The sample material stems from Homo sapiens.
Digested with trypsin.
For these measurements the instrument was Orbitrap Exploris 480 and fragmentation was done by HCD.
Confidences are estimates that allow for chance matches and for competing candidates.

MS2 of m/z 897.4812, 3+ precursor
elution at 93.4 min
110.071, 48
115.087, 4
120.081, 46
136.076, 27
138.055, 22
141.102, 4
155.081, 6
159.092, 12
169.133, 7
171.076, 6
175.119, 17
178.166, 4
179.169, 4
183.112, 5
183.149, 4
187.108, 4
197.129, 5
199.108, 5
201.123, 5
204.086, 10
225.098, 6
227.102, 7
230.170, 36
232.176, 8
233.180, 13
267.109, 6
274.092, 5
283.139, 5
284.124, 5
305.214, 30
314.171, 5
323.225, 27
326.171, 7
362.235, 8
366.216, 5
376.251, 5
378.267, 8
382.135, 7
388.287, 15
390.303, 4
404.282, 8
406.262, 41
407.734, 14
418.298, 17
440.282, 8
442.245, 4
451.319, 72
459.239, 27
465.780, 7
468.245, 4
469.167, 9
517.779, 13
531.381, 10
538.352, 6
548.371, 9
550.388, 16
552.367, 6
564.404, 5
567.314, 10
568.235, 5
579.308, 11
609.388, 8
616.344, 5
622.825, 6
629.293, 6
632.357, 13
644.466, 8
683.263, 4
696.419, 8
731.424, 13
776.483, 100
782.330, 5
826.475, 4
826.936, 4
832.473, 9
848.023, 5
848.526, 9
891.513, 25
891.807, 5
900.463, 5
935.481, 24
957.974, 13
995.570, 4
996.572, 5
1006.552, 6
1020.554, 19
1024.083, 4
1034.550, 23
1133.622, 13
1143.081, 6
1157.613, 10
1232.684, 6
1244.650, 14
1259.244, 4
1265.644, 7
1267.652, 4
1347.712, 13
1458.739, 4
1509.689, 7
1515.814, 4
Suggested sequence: [TMTpro]-TPEVTCVVVDVSHEDPEVK[TMTpro], probability 90%
PTMs: a TMTpro tag on the N-terminus and a TMTpro tag on K19 | Elemental formula: C105[13C]14H194N24[15N]4O39S | Calculated monoisotopic mass: 2689.4130 Da | Precursor error: +3.3 ppm | Explained intensity: 53% | Neutral mass: 2689.422 Da | Residues the ladder does not order: P2-E3, P16-E17
Identified fragments: 110.071 is immonium H, 183.112 is int. VT-H2O, 187.108 is int. VS, 199.108 is int. PE-CO, 201.123 is int. VT, 225.098 is int. SH, 227.102 is int. PE, 267.109 is int. HE, 305.214 is whole tag, 314.171 is int. VVD, 326.171 is int. PEV, 378.267 is a1, 382.135 is int. HED, 406.262 is b1, 451.319 is y1, 469.167 is int. SHED, 550.388 is y2, 579.308 is y7^2, 622.825 is y8^2, 629.293 is int. PEVTCV, 632.357 is b3, 731.424 is b4, 776.483 is y4, 826.936 is b13-H2O^2, 832.473 is b5, 891.513 is y5, 891.807 is parent-NH3^3, 900.463 is b14^2, 935.481 is b6, 957.974 is b15^2, 1006.552 is a7, 1020.554 is y6, 1034.550 is b7, 1133.622 is b8, 1143.081 is y18^2, 1157.613 is y7, 1232.684 is b9, 1244.650 is y8, 1347.712 is b10, 1458.739 is y10, 1515.814 is b12-H2O